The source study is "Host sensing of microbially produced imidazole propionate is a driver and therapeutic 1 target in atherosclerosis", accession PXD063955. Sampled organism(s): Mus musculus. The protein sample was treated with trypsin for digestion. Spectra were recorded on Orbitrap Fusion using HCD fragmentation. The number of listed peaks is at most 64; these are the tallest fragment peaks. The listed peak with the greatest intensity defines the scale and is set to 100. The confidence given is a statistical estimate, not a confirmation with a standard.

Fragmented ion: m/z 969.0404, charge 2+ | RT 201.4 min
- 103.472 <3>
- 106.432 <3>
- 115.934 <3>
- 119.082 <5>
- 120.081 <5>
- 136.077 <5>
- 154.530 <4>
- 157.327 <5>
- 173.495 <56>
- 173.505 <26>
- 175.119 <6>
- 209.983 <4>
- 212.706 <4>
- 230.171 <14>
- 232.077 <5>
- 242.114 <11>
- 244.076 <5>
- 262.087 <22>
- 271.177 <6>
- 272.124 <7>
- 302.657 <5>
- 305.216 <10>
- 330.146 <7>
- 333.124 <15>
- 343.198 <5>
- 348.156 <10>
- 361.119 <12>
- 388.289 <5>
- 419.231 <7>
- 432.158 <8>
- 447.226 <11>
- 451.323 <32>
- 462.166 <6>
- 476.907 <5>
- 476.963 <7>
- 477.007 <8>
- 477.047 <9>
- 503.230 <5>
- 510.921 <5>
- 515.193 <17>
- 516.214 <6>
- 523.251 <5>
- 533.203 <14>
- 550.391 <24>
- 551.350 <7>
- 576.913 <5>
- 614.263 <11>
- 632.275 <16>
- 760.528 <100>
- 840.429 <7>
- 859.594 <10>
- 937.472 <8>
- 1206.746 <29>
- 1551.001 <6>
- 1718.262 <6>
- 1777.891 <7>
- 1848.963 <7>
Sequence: TC(cam)AEAVVPSYVPIVK(tmtpro)
Certainty: 99%
Modified residues: carbamidomethylation on C2 and a TMTpro tag on K15 | Chemical formula: C82[13C]7H146N18[15N]2O25S | Share of listed intensity explained: 57% | Backbone bonds with an ion: 10 of 14 | Protein match: Oxygen-dependent coproporphyrinogen-III oxidase, mitochondrial (Cpox, P36552) | Protein's organism: Mus musculus | Observed mass: 1936.066 Da
Ion assignments: y4 760.528; y1 451.323; y8 1206.746; y2 550.391; b2 262.087; b5-H2O 515.193; b6 632.275; b3 333.124; b5 533.203; internal C(cam)AE 361.119; b6-H2O 614.263; internal VPSY 447.226; y5 859.594; intact tag 305.216; internal PSY 348.156; internal C(cam)AEA 432.158; internal AEA 272.124; internal PSY-H2O 330.146; b4 462.166; b2-H2O 244.076; internal C(cam)A 232.077; imm. Y 136.077